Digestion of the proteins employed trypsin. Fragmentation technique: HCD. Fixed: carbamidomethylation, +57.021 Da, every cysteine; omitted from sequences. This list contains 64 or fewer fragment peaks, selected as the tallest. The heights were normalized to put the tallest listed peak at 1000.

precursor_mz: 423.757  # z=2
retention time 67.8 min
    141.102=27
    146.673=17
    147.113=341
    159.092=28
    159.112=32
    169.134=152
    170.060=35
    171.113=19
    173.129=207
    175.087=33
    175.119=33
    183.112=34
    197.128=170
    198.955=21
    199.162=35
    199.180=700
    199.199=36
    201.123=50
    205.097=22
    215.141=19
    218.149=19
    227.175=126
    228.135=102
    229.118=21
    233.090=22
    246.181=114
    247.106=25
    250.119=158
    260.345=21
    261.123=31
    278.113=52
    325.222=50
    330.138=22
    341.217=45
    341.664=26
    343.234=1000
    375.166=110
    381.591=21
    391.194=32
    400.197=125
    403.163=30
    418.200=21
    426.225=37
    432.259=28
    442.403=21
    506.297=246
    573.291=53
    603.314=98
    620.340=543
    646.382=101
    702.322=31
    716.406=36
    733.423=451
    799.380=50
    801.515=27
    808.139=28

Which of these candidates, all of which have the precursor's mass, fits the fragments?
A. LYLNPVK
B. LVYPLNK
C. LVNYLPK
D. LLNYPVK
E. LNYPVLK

Select D (LLNYPVK). A count of matched b and y ions gives 4 for A, 2 for B, 2 for C, 8 for D and 4 for E.

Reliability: almost certain, 99%
Fragment annotation: 147.11 -> y1 +K, 246.18 -> y2 +V, 343.23 -> y3 +P, 506.30 -> y4 +Y, 620.34 -> y5 +N, 733.42 -> y6 +L, 227.18 -> b2 +LL, 341.22 -> b3 +N, 325.22 -> y3-H2O, 603.31 -> y5-NH3, 199.18 -> a2, 169.13 -> PV-CO internal, 197.13 -> PV internal, 228.14 -> LN internal, 250.12 -> NY-CO internal, 261.12 -> YP internal, 278.11 -> NY internal, 375.17 -> NYP internal